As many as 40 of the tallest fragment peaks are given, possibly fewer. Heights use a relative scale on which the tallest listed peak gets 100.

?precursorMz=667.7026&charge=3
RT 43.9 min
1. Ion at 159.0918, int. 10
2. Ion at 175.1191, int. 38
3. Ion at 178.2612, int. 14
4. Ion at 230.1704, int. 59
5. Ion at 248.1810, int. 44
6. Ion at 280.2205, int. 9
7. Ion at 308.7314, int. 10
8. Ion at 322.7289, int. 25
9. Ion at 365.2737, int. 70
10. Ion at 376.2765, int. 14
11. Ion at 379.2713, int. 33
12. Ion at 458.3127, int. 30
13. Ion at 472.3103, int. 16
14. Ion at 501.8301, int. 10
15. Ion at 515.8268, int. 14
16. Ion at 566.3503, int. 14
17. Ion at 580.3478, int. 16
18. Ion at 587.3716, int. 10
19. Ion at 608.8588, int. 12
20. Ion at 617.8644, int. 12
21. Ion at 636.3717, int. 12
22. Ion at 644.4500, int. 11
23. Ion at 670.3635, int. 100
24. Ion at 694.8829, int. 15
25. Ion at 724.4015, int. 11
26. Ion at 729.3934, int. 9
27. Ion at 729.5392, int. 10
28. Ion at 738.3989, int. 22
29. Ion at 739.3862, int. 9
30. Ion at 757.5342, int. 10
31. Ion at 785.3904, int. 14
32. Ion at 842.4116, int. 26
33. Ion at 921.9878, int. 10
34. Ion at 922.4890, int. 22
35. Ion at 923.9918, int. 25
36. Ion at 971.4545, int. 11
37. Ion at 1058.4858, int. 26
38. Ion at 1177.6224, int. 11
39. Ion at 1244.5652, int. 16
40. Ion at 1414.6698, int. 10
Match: [TMT6plex]-K[TMT6plex]GIWSEGN[Deamidated]GSHTIR (prob. 99%)
Mods: a TMT 6/10/11-plex tag on the N-terminus, a TMT 6/10/11-plex tag on K1 and deamidation on N8 | Mass error: +0.7 ppm | Matched intensity: 60% | Backbone bonds with an ion: 11 of 13 | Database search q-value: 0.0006
Assigned peaks: {"159.0918": "imm. W", "175.1191": "y_1", "230.1704": "whole tag", "322.7289": "b_2++", "379.2713": "b_3++", "472.3103": "b_4++", "515.8268": "b_5++", "580.3478": "b_6++", "608.8588": "b_7++", "644.4500": "b_2", "670.3635": "y_6", "694.8829": "b_9++", "729.3934": "b_10-H2O++", "729.5392": "a_3", "738.3989": "b_10++", "757.5342": "b_3", "785.3904": "y_7", "842.4116": "y_8", "971.4545": "y_9", "1058.4858": "y_10", "1244.5652": "y_11", "1414.6698": "y_13"}

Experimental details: Organism(s): Cricetulus griseus. Conditions of this sample: tmt channels: CHO-K1-IgG cells, CHL-YN-IgG cells, lung tissue (triplicates); fraction: 12. Proteins were subjected to digestion with trypsin. Fragmentation was carried out by HCD, with Orbitrap Fusion Lumos as the instrument.